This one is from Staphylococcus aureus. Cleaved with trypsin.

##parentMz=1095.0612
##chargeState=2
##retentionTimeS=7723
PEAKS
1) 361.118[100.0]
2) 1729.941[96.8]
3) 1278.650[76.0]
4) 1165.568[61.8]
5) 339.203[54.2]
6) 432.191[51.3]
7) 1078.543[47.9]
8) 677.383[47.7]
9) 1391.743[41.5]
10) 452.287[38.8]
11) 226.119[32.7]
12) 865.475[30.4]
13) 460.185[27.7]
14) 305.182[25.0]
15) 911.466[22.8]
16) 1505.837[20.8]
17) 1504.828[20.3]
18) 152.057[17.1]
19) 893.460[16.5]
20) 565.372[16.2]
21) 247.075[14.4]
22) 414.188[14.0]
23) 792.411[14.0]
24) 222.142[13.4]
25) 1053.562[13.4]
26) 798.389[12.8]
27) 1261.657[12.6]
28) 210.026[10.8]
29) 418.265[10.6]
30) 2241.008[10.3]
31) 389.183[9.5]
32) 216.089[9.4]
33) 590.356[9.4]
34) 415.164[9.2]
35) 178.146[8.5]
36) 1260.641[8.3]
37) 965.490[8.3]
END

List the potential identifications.
MDNVPQLILSGQTN[Deamidated]STALGTK
Probability: 0.99

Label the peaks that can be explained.
y(3)+ at 305.182, y(4)+ at 418.265, y(6)+ at 590.356, y(7)+ at 677.383, y(8)+ at 792.411, y(9)+ at 893.460, y(11)+ at 1078.543, y(12)+ at 1165.568, y(13)+ at 1278.650, y(14)+ at 1391.743, y(15)+ at 1504.828, y(17)+ at 1729.941, y(17)++ at 865.475, b(2)+ at 247.075, b(3)+ at 361.118, b(4)+ at 460.185, b(7)+ at 798.389, b(8)+ at 911.466, y(13)-H2O+ at 1260.641, a(4)+ at 432.191, int. PQ at 226.119, int. PQL at 339.203, int. PQLI at 452.287, int. PQLIL at 565.372, y(15)+ isotope at 1505.837